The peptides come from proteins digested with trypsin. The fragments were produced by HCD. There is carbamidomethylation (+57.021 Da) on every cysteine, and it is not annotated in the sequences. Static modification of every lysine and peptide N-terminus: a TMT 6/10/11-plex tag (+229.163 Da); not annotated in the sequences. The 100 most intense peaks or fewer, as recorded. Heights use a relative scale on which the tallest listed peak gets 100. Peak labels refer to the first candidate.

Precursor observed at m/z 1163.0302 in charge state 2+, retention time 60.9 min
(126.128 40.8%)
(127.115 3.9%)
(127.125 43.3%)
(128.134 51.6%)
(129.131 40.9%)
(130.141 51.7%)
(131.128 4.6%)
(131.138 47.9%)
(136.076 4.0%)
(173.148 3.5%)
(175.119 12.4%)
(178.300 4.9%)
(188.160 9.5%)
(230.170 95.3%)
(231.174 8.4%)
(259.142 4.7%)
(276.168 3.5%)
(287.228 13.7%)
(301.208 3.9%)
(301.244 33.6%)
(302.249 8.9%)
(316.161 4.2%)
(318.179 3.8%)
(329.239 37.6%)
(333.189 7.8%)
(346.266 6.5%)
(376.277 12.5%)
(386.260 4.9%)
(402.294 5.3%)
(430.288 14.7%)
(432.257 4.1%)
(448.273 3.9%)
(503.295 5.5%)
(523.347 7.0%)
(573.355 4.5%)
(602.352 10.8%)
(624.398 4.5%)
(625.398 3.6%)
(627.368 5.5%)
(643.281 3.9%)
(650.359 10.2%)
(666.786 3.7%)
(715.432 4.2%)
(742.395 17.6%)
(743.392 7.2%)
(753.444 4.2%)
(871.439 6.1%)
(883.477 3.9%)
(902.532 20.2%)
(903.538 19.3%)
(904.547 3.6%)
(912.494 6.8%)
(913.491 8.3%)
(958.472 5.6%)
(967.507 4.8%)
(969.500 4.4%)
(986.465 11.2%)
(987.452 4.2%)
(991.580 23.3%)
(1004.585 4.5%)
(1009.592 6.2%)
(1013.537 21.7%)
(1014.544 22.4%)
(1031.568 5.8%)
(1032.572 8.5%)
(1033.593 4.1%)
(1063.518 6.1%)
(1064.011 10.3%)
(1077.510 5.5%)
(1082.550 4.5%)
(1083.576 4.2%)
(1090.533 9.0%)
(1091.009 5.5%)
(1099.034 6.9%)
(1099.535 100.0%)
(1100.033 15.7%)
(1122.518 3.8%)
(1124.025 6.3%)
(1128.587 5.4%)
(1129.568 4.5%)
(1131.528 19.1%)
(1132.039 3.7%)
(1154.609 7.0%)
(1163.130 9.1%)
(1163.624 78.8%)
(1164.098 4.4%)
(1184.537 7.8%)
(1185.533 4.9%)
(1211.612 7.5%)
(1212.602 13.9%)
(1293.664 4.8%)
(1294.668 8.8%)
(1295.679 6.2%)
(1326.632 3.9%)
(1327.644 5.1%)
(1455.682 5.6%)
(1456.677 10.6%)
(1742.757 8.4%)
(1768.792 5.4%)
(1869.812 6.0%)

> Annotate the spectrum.
126.128 is reporter ion, 127.125 is reporter ion, 128.134 is reporter ion, 129.131 is reporter ion, 130.141 is reporter ion, 131.138 is reporter ion, 136.076 is Imm-Y, 175.119 is y(1), 230.170 is intact tag, 231.174 is intact tag iso1, 259.142 is y(2)-NH3, 276.168 is y(2), 301.244 is a(1), 302.249 is a(1) iso1, 316.161 is y(3)-NH3, 318.179 is int. VFA, 329.239 is b(1), 333.189 is y(3), 402.294 is a(2), 430.288 is b(2), 432.257 is y(4), 503.295 is y(5), 627.368 is b(4)-CH4SO, 650.359 is y(6), 742.395 is b(5)-CH4SO, 743.392 is b(5)-CH4SO iso1, 871.439 is b(6)-CH4SO, 912.494 is y(8), 986.465 is b(7)-CH4SO, 1013.537 is y(9), 1014.544 is y(9) iso1, 1211.612 is y(11)-CH4SO, 1326.632 is y(12)-CH4SO, 1327.644 is y(12)-CH4SO iso1, 1455.682 is y(13)-CH4SO

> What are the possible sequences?
VTM[+15.9949]NDEDM[+15.9949]DTYVFAVGTR
ID confidence: secure, 99%
Could also be: none

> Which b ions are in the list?
b1 and b2.

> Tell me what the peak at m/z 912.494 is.
The annotation at m/z 912.494 is y(8), which stands for the last 8 residues (YVFAVGTR), charge 1+.